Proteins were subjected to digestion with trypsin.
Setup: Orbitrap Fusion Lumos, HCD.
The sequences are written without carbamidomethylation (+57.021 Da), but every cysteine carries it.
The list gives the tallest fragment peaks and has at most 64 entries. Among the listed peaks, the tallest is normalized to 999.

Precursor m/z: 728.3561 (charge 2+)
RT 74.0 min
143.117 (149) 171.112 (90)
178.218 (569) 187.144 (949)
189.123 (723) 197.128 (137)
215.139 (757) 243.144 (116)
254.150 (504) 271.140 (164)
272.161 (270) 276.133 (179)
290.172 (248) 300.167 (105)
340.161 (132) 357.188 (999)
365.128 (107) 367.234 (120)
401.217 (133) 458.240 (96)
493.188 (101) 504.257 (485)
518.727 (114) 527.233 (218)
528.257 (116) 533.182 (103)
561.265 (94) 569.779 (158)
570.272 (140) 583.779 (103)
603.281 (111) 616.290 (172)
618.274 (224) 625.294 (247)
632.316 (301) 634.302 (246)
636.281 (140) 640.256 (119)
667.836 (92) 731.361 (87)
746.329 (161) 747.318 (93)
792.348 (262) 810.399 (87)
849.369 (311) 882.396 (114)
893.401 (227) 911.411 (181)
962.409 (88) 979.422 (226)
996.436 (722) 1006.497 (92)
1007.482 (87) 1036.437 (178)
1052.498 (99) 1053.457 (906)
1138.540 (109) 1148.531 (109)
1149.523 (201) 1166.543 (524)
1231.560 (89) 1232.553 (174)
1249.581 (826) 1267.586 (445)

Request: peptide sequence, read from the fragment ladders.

Taking the precursor at m/z 728.3561 with its charge of 2+, we get a neutral mass of 1454.698 Da.

b series from the N-terminal end, starting value H+ (1.007):
b 357.188: +356.181 = unidentified residues
b 504.257: +147.069 = F
b 632.316: +128.059 = Q
b 792.348: +160.032 = C(+57.02)
b 849.369: +57.021 = G
b 996.436: +147.067 = F
b 1053.457: +57.021 = G
b 1166.543: +113.086 = L/I
b 1267.586: +101.043 = T
Mass difference, last b ion to MH+ minus H2O: 170.11 = maybe A + V, or G + L/I; order not shown

Sequence with mass gaps: {356.181}FQCGFGLT{170.11}. I and L are not distinguished.

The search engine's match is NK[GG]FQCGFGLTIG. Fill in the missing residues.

356.181 = NK[GG] (calculated 356.181)
170.11 = IG (calculated 170.106)
Whole peptide: calculated 1454.698 Da, measured 1454.698.

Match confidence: 99%
Assigned peaks: 189.123 (y2 +IG), 290.172 (y3 +T), 357.188 (b2 +NK[GG]), 504.257 (b3 +F), 632.316 (b4 +Q), 792.348 (b5 +C), 849.369 (b6 +G), 996.436 (b7 +F), 1053.457 (b8 +G), 527.233 (b8^2), 1166.543 (b9 +L), 583.779 (b9^2), 1267.586 (b10 +T), 634.302 (b10^2), 171.112 (y2-H2O), 272.161 (y3-H2O), 340.161 (b2-NH3), 1036.437 (b8-NH3), 1148.531 (b9-H2O), 1149.523 (b9-NH3), 1249.581 (b10-H2O), 625.294 (b10-H2O^2), 187.144 (int LT-CO), 197.128 (int LT-H2O), 215.139 (int LT), 276.133 (int FQ), 365.128 (int CGF), 493.188 (int FQCG)